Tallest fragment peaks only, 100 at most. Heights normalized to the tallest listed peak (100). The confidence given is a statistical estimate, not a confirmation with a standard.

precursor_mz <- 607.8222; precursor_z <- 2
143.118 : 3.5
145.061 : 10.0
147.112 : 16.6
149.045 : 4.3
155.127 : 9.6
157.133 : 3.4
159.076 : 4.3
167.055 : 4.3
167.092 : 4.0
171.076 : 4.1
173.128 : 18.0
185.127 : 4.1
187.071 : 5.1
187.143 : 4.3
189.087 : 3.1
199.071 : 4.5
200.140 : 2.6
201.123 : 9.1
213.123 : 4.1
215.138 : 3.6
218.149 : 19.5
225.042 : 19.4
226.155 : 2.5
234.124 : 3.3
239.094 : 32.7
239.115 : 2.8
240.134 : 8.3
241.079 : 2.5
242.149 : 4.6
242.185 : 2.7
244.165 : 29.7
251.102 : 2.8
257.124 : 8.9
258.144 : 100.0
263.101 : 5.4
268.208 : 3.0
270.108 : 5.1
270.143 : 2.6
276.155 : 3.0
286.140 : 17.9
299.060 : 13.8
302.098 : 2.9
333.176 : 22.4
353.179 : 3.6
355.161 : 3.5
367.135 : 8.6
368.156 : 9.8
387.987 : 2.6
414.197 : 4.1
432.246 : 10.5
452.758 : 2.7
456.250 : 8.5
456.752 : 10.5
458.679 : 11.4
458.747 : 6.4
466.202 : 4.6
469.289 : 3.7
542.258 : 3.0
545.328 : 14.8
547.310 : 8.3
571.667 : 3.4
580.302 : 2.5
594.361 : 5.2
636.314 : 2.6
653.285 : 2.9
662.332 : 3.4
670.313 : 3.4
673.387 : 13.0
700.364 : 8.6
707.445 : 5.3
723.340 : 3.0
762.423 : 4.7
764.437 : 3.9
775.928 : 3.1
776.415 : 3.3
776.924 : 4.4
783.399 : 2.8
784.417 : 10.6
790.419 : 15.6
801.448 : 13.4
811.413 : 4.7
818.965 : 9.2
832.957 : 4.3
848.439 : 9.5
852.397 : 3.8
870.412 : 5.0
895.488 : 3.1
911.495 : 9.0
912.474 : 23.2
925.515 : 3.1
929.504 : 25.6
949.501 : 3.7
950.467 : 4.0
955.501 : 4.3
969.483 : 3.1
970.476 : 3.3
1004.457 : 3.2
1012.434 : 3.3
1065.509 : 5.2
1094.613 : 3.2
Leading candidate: [Carbamyl]-ELQQQLVDAK (very strong)
PTMs: carbamylation on the N-terminus
Elemental formula: C51H87N15O19
Calculated mass: 1213.6303 Da
Mass error: -0.3 ppm
Backbone bonds with an ion: 8 of 9
Source protein: Gamma-taxilin (TXLNG, Q9NUQ3)
Neutral mass: 1213.630 Da
Residues the ladder does not order: E1-L2
Peak identities: y1 = 147.112, y2 = 218.149, y3 = 333.176, y4 = 432.246, y5 = 545.328, y6 = 673.387, y7 = 801.448, y8 = 929.504, b2 = 286.140, b3 = 414.197, b4 = 542.258, b5 = 670.313, b6 = 783.399, y2-H2O = 200.140, y2-NH3 = 201.123, y7-NH3 = 784.417, y8-H2O = 911.495, y8-NH3 = 912.474, y8-H2O++ = 456.250, b5-NH3 = 653.285, a1 = 145.061, a2 = 258.144, int. DA-CO = 159.076, int. DA = 187.071, int. LQ = 242.149, int. QQ = 257.124

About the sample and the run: Sample from Homo sapiens. Sample details: strain: U2OS; material: whole cell lysate; method: SILAC (light vs heavy arginine), Q Exactive Top10 DDA. The protease used was trypsin. Peptides were fragmented with HCD.